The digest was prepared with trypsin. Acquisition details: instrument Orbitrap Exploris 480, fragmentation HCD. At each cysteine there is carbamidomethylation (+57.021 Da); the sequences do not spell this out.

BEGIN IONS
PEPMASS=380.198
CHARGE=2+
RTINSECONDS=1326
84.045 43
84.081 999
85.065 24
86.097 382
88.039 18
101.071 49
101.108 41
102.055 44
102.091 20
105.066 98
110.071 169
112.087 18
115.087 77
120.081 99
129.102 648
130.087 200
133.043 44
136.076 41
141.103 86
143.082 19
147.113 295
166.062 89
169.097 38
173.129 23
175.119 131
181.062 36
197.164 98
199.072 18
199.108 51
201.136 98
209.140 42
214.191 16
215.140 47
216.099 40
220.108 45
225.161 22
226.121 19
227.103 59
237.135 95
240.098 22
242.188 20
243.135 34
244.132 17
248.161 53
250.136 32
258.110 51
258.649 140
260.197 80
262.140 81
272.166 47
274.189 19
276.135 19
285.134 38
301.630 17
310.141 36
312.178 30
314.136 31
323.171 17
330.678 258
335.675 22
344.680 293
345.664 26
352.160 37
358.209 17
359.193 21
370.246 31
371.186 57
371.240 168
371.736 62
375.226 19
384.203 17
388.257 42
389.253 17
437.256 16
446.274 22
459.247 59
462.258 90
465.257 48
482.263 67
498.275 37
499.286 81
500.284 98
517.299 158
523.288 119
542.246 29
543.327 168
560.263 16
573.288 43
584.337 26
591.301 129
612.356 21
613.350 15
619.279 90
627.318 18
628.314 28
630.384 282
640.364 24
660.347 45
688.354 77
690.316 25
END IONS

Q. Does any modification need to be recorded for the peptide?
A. Modifications to report: none.

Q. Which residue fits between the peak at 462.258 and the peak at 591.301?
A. With a residue mass of 129.043, glutamate (E) matches the gap of 129.043.

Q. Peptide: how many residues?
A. It has 7 residues.

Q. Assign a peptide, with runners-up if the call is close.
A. {"APESIDK": "almost certain, 99%"}

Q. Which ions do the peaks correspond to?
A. imm E-H2O (84.05) | imm K-NH3 (84.08) | imm L/I (86.10) | imm D (88.04) | imm K (101.11) | imm E (102.06) | y1-H2O (129.10) | y1-NH3 (130.09) | a2 (141.10) | y1 (147.11) | b2 (169.10) | y2-H2O (244.13) | y2 (262.14) | int(PES) (314.14) | y6-H2O^2 (335.68) | y6^2 (344.68) | y3 (375.23) | y4 (462.26) | int(PESID) (542.25) | y5-H2O (573.29) | y5 (591.30) | y6 (688.35)

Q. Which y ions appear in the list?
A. y1, y2, y3, y4, y5 and y6.

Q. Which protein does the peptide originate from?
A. RRM domain-containing protein (692750, A0A8R2C640), residues 93 to 99 (other genes whose proteins hold it: 1).

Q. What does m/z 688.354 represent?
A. The signal at m/z 688.354 corresponds to y6, namely the last 6 residues (PESIDK), charge 1+.